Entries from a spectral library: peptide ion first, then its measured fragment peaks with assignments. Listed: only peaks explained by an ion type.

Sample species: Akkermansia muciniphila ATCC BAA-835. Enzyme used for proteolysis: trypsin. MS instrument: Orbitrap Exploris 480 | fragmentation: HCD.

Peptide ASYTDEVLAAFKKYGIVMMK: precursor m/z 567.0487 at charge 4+
120.081, 14 (Imm-F)
129.102, 36 (y1-H2O)
131.081, 31 (a2)
136.075, 100 (Imm-Y)
147.113, 14 (y1)
159.076, 23 (b2)
189.087, 8 (internal-TD-CO)
217.082, 19 (internal-TD)
223.107, 50 (internal-SY-CO)
237.123, 21 (internal-YT-CO)
245.077, 14 (internal-DE)
251.103, 9 (internal-SY)
265.120, 13 (internal-YT)
278.152, 14 (y2)
344.145, 11 (internal-DEV)
346.124, 17 (internal-TDE)
409.195, 12 (y3)
622.849, 10 (y10++)
658.368, 22 (y11++)
693.884, 52 (y12++)
750.428, 53 (y13++)
799.961, 23 (y14++)
800.460, 37 (y14++ M+1)
841.428, 16 (y7)
864.483, 21 (y15++)
864.987, 27 (y15++ M+1)
921.996, 40 (y16++)
969.523, 20 (y8)
972.516, 40 (y17++)
1097.623, 9 (y9)
How sure: 0.99

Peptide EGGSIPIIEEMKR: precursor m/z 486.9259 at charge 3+
102.055, 7 (a1)
169.061, 9 (b2-H2O)
175.119, 12 (y1)
183.149, 45 (internal-IP-CO)
211.144, 28 (internal-IP)
313.114, 21 (b4-H2O)
324.227, 5 (internal-IPI)
403.214, 10 (y6++)
426.197, 3 (b5-H2O)
434.254, 6 (y3)
453.269, 2 (internal-PIIE)
459.758, 10 (y7++)
508.284, 100 (y8++)
563.296, 12 (y4)
564.827, 4 (y9++)
692.339, 40 (y5)
805.424, 80 (y6)
918.506, 18 (y7)
1015.556, 15 (y8)
How sure: 0.99